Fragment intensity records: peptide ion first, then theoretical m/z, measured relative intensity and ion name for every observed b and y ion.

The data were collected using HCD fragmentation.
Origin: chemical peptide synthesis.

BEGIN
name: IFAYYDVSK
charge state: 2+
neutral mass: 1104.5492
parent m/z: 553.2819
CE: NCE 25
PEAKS
> (234.145 20) (y2)
> (261.160 350) (b2)
> (332.197 90) (b3)
> (333.213 20) (y3)
> (448.240 20) (y4)
> (496.740 40) (y8²⁺)
> (611.304 100) (y5)
> (774.367 210) (y6)
> (845.404 1000) (y7)
> (992.472 270) (y8)
END

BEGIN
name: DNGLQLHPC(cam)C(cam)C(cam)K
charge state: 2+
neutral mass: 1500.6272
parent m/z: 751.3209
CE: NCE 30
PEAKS
> (147.113 40) (y1)
> (230.077 90) (b2)
> (287.099 270) (b3)
> (307.143 60) (y2)
> (400.183 100) (b4)
> (431.162 10) (y6²⁺)
> (467.174 90) (y3)
> (528.241 60) (b5)
> (551.733 30) (y8²⁺)
> (608.275 70) (y9²⁺)
> (627.205 100) (y4)
> (636.786 160) (y10²⁺)
> (641.325 60) (b6)
> (693.807 160) (y11²⁺)
> (724.258 1000) (y5)
> (778.384 230) (b7)
> (861.316 260) (y6)
> (974.401 190) (y7)
> (1102.459 130) (y8)
> (1195.498 10) (b10)
> (1215.543 30) (y9)
> (1272.565 40) (y10)
> (1355.529 10) (b11)
END

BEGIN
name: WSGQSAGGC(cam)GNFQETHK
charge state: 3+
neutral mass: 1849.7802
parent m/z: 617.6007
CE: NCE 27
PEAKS
> (147.113 110) (y1)
> (274.119 260) (b2)
> (284.172 140) (y2)
> (331.140 70) (b3)
> (385.219 140) (y3)
> (395.198 80) (y6²⁺)
> (459.199 70) (b4)
> (480.730 70) (y8²⁺)
> (514.262 160) (y4)
> (560.746 120) (y9²⁺)
> (589.256 160) (y10²⁺)
> (617.767 1000) (y11²⁺)
> (642.321 190) (y5)
> (653.286 330) (y12²⁺)
> (696.802 690) (y13²⁺)
> (760.831 80) (y14²⁺)
> (789.342 730) (y15²⁺)
> (832.858 600) (y16²⁺)
> (903.432 100) (y7)
> (960.453 250) (y8)
> (1120.484 70) (y9)
> (1177.505 90) (y10)
> (1234.527 200) (y11)
> (1305.564 50) (y12)
> (1392.596 50) (y13)
END

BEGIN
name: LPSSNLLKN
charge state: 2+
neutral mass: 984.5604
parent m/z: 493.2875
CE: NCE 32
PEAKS
> (133.061 230) (y1)
> (211.144 120) (b2)
> (261.156 320) (y2)
> (298.176 20) (b3)
> (374.240 90) (y3)
> (436.745 1000) (y8²⁺)
> (487.324 20) (y4)
> (499.251 310) (b5)
> (601.367 50) (y5)
> (612.335 360) (b6)
> (688.399 170) (y6)
> (725.419 30) (b7)
> (775.431 510) (y7)
> (872.484 350) (y8)
END

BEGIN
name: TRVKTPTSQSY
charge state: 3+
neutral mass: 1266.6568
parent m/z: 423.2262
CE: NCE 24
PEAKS
> (182.081 899) (y1)
> (269.113 303) (y2)
> (293.687 34) (b5²⁺)
> (392.737 45) (b7²⁺)
> (436.253 112) (b8²⁺)
> (485.319 56) (b4)
> (500.283 360) (b9²⁺)
> (543.799 1000) (b10²⁺)
END

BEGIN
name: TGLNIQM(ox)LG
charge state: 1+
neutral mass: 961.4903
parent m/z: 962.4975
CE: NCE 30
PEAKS
> (189.123 210) (y2)
> (272.160 250) (b3)
> (336.159 360) (y3)
> (386.203 1000) (b4)
> (464.217 400) (y4)
> (499.287 560) (b5)
> (627.346 270) (b6)
> (774.381 190) (b7)
END

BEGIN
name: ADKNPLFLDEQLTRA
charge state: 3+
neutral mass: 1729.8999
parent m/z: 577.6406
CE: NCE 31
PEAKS
> (187.071 70) (b2)
> (230.648 20) (y4²⁺)
> (246.156 220) (y2)
> (263.635 70) (b5²⁺)
> (294.677 40) (y5²⁺)
> (315.166 110) (b3)
> (320.177 120) (b6²⁺)
> (347.204 710) (y3)
> (359.198 30) (y6²⁺)
> (393.711 130) (b7²⁺)
> (416.712 20) (y7²⁺)
> (429.209 390) (b4)
> (450.253 40) (b8²⁺)
> (460.288 870) (y4)
> (473.254 80) (y8²⁺)
> (507.766 70) (b9²⁺)
> (526.262 230) (b5)
> (546.788 40) (y9²⁺)
> (588.346 710) (y5)
> (636.317 10) (b11²⁺)
> (639.346 550) (b6)
> (651.856 40) (y11²⁺)
> (717.389 520) (y6)
> (743.383 80) (b13²⁺)
> (772.925 20) (y13²⁺)
> (786.414 520) (b7)
> (830.439 20) (y14²⁺)
> (832.416 1000) (y7)
> (899.499 90) (b8)
> (945.500 340) (y8)
> (1014.525 70) (b9)
> (1092.568 280) (y9)
> (1143.568 30) (b10)
> (1271.627 20) (b11)
END